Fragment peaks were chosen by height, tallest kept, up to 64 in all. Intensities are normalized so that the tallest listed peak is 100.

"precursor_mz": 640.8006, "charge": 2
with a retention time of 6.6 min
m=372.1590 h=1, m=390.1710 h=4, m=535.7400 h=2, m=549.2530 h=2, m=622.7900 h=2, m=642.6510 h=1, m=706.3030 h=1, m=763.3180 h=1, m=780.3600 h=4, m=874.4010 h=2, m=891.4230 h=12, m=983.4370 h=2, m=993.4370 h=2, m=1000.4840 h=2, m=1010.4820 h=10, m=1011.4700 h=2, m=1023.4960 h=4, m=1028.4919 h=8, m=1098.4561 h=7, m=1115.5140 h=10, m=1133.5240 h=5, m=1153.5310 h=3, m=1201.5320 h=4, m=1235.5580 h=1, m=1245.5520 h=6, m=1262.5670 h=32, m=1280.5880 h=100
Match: QEYREGKHSF (high)
Formula: C56H81N17O18
Calculated monoisotopic mass: 1279.5945 Da
Share of listed intensity explained: 72%
Bond coverage: 6 of 9
Precursor neutral mass: 1279.587 Da
Residues the ladder does not order: Q1-E2, Y3-E5
Peak identities: y3-H2O at 372.16, y3 at 390.17, b9-H2O^2 at 549.25, b5 at 706.30, b6 at 763.32, b7-NH3 at 874.40, b7 at 891.42, a8 at 1000.48, b8-H2O at 1010.48, b8-NH3 at 1011.47, y8 at 1023.50, b8 at 1028.49, b9-NH3 at 1098.46, b9 at 1115.51, prec at 1280.59

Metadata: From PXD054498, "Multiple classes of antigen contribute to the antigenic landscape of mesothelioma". Sample origin: Homo sapiens. Recorded for this sample: material: pleural effusion cells; clinical group: epithelioid malignant pleural mesothelioma; extract: HLA class I peptides (W6/32 immunoprecipitation). The samples were not digested with a protease. Source instrument: Bruker Daltonics timsTOF series.